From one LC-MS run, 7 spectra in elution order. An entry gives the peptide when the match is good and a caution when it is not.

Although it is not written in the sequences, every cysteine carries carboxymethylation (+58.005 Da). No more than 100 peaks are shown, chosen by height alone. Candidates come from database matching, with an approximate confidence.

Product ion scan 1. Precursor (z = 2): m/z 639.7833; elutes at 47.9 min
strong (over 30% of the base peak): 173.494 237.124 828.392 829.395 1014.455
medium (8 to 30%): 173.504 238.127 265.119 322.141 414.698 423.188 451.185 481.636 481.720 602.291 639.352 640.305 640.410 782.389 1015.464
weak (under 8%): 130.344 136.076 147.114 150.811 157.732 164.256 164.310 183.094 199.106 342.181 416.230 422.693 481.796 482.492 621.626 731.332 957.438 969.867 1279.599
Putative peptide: TYGEPES[Formyl]AGPSR (confidence 85%)
Elemental formula: C53H79N15O22
Bonds covered: 6 of 11
Identified fragments: 136.076 -> immonium Y | 237.124 -> a2 | 238.127 -> a2 isotope | 265.119 -> b2 | 322.141 -> b3 | 342.181 -> y3-NH3 | 414.698 -> y8 2+ | 416.230 -> y4 | 423.188 -> a4 | 451.185 -> b4 | 602.291 -> y6 | 731.332 -> y7 | 828.392 -> y8 | 829.395 -> y8 isotope | 957.438 -> y9 | 1014.455 -> y10 | 1015.464 -> y10 isotope

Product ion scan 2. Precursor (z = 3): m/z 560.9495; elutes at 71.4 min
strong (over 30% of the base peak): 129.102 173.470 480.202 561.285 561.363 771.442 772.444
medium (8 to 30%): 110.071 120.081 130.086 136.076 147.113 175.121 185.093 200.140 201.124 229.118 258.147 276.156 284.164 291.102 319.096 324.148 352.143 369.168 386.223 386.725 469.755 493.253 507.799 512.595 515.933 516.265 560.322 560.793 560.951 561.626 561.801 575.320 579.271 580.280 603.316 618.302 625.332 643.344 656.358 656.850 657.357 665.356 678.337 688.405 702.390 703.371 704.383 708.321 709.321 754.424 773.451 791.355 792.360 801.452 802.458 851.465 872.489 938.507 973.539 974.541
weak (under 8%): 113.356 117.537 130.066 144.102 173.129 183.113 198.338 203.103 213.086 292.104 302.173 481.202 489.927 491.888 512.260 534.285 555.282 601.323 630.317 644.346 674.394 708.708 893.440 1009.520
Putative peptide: [Formyl]-WHQVETTPLREEK (confidence 90%)
Elemental formula: C74H113N21O24
Bonds covered: 10 of 12
Identified fragments: 110.071 -> immonium H | 129.102 -> y1-H2O | 130.066 -> y2-NH3 2+ | 130.086 -> y1-NH3 | 147.113 -> y1 | 201.124 -> VE-CO internal | 203.103 -> y3 2+ | 229.118 -> VE internal | 258.147 -> y2-H2O | 276.156 -> y2 | 324.148 -> a2 | 352.143 -> b2 | 386.223 -> y6 2+ | 386.725 -> y6 2+ isotope | 480.202 -> b3 | 481.202 -> b3 isotope | 555.282 -> parent-NH3 3+ | 560.951 -> parent 3+ | 579.271 -> b4 | 580.280 -> b4 isotope | 601.323 -> y10 2+ | 625.332 -> PLREE internal | 630.317 -> b10-NH3 2+ | 656.358 -> y11-H2O 2+ | 656.850 -> y11-NH3 2+ | 657.357 -> y11-NH3 2+ isotope | 665.356 -> y11 2+ | 674.394 -> y5 | 708.321 -> b5 | 709.321 -> b5 isotope | 754.424 -> y6-NH3 | 771.442 -> y6 | 772.444 -> y6 isotope | 773.451 -> y6 2nd isotope | 791.355 -> b6-H2O | 792.360 -> b6-H2O isotope | 872.489 -> y7 | 973.539 -> y8 | 974.541 -> y8 isotope

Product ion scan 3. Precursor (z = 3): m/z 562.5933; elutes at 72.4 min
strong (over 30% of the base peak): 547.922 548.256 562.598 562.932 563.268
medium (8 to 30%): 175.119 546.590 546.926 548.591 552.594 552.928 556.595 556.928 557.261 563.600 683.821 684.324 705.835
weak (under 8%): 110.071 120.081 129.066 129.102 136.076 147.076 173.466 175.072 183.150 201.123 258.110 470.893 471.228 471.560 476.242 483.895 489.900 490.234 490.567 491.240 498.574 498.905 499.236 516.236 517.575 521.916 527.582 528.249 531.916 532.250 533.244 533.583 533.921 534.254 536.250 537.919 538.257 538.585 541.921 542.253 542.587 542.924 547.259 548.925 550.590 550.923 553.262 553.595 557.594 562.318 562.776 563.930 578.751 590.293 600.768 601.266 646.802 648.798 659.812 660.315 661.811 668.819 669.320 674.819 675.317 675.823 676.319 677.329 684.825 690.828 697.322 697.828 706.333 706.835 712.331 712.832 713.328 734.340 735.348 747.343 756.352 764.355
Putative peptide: no confident match

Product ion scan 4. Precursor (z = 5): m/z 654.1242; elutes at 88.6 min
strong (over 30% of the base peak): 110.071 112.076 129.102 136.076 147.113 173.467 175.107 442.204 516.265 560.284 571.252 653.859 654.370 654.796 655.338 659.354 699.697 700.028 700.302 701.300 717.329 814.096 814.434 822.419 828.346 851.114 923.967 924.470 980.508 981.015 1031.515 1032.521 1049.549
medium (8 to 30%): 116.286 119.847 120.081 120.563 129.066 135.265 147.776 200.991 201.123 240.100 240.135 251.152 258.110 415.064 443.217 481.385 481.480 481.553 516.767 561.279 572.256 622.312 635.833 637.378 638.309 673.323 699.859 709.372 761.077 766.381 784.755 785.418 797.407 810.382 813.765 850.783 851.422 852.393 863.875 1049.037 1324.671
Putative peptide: [Formyl]-ERQEEQSAAIHISETLEQKPHFESSTVK (confidence 30%)
Identified fragments: 110.071 -> immonium H | 120.081 -> immonium F | 129.102 -> y1-H2O | 147.113 -> y1 | 201.123 -> IS internal | 240.100 -> QE-H2O internal | 251.152 -> IH internal | 258.110 -> QE internal | 442.204 -> b3 | 516.265 -> y9 2+ | 516.767 -> y9 2+ isotope | 571.252 -> b4 | 572.256 -> b4 isotope | 635.833 -> y11-NH3 2+ | 699.697 -> y18 3+ | 699.859 -> y12-H2O 2+ | 700.028 -> y18 3+ isotope | 700.302 -> b5 | 701.300 -> b5 isotope | 761.077 -> y20 3+ | 784.755 -> y21 3+ | 797.407 -> y7 | 810.382 -> b14-NH3 2+ | 813.765 -> y22 3+ | 814.096 -> y22 3+ isotope | 814.434 -> y22 3+ 2nd isotope | 828.346 -> b6 | 923.967 -> y16 2+ | 924.470 -> y16 2+ isotope | 980.508 -> y17 2+ | 981.015 -> y17 2+ isotope | 1031.515 -> y9 | 1032.521 -> y9 isotope | 1049.037 -> y18 2+

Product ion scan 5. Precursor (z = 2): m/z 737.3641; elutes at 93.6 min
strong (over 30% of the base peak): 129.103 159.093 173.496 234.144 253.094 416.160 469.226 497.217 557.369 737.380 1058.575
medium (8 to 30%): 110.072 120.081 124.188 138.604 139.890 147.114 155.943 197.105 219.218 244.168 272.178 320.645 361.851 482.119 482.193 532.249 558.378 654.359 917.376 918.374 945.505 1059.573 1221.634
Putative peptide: [Formyl]-SHYLADSDPLISK (confidence 45%) or S[Formyl]HYLADSDPLISK (confidence 40%)
Too few site-determining ions to place the modification firmly.
Identified fragments for the leading candidate: 110.072 -> immonium H | 129.103 -> y1-H2O | 147.114 -> y1 | 234.144 -> y2 | 253.094 -> b2 | 416.160 -> b3 | 557.369 -> y5 | 917.376 -> b8 | 918.374 -> b8 isotope | 945.505 -> y9 | 1058.575 -> y10 | 1059.573 -> y10 isotope | 1221.634 -> y11

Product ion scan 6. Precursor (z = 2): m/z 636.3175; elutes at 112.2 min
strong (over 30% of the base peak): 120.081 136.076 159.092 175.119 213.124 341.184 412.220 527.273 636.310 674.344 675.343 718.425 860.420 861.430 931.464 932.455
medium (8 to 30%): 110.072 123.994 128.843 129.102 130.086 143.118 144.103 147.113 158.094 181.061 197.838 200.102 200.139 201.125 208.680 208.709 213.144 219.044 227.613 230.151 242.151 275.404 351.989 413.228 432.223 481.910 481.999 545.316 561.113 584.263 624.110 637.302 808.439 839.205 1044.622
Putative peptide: [Formyl]-LAQAWFNTHR (confidence 90%)
Elemental formula: C58H82N18O15
Bonds covered: 6 of 9
Identified fragments: 110.072 -> immonium H | 120.081 -> immonium F | 158.094 -> y1-NH3 | 159.092 -> immonium W | 175.119 -> y1 | 200.102 -> AQ internal | 213.124 -> b2 | 341.184 -> b3 | 412.220 -> b4 | 413.228 -> b4 isotope | 527.273 -> y4 | 674.344 -> y5 | 675.343 -> y5 isotope | 860.420 -> y6 | 861.430 -> y6 isotope | 931.464 -> y7

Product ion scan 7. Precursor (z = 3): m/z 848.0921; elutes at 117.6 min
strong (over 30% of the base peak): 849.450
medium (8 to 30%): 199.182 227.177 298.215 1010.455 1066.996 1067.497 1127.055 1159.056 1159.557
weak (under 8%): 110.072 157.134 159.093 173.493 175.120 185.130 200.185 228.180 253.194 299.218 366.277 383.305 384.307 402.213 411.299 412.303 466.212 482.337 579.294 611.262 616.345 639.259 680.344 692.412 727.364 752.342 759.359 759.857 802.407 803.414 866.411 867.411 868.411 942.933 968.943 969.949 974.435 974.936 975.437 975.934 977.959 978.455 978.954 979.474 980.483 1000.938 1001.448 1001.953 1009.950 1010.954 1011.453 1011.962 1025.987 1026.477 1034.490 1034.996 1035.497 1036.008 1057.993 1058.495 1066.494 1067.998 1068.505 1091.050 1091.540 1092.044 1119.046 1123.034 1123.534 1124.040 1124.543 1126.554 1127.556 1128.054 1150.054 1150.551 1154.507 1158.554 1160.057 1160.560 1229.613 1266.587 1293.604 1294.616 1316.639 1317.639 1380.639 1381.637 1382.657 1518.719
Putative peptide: LIALLAN[Ammonia-loss]GEFHSGEQLGETLGM[Oxidation]SR (confidence 70%)
Identified fragments: 110.072 -> immonium H | 157.134 -> IA-CO internal | 175.120 -> y1 | 185.130 -> IA internal | 199.182 -> a2 | 200.185 -> a2 isotope | 227.177 -> b2 | 228.180 -> b2 isotope | 298.215 -> b3 | 299.218 -> b3 isotope | 383.305 -> a4 | 384.307 -> a4 isotope | 402.213 -> y4-CH4SO | 411.299 -> b4 | 412.303 -> b4 isotope | 466.212 -> y4 | 579.294 -> y5 | 616.345 -> y6-CH4SO | 680.344 -> y6 | 727.364 -> y14-CH4SO 2+ | 759.359 -> y14 2+ | 759.857 -> y14 2+ isotope | 802.407 -> y8-CH4SO | 803.414 -> y8-CH4SO isotope | 866.411 -> y8 | 867.411 -> y8 isotope | 868.411 -> y8 2nd isotope | 974.435 -> y18 2+ | 974.936 -> y18 2+ isotope | 975.437 -> y18 2+ 2nd isotope | 975.934 -> y18 2+ 3rd isotope | 977.959 -> y19-CH4SO 2+ | 1000.938 -> y19-H2O 2+ | 1001.448 -> y19-NH3 2+ | 1001.953 -> y19-NH3 2+ isotope | 1009.950 -> y19 2+ | 1034.490 -> y20-CH4SO 2+ | 1034.996 -> y20-CH4SO 2+ isotope | 1035.497 -> y20-CH4SO 2+ 2nd isotope | 1057.993 -> y20-NH3 2+ | 1058.495 -> y20-NH3 2+ isotope | 1066.494 -> y20 2+ | 1123.034 -> y21 2+ | 1123.534 -> y21 2+ isotope | 1124.040 -> y21 2+ 2nd isotope | 1124.543 -> y21 2+ 3rd isotope | 1126.554 -> y22-CH4SO 2+ | 1150.054 -> y22-NH3 2+ | 1150.551 -> y22-NH3 2+ isotope | 1158.554 -> y22 2+ | 1229.613 -> y12-CH4SO | 1293.604 -> y12 | 1294.616 -> y12 isotope | 1380.639 -> y13 | 1381.637 -> y13 isotope

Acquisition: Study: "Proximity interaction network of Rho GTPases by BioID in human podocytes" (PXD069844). The sample was prepared from Homo sapiens. Protease: trypsin. Data acquired on Orbitrap Fusion.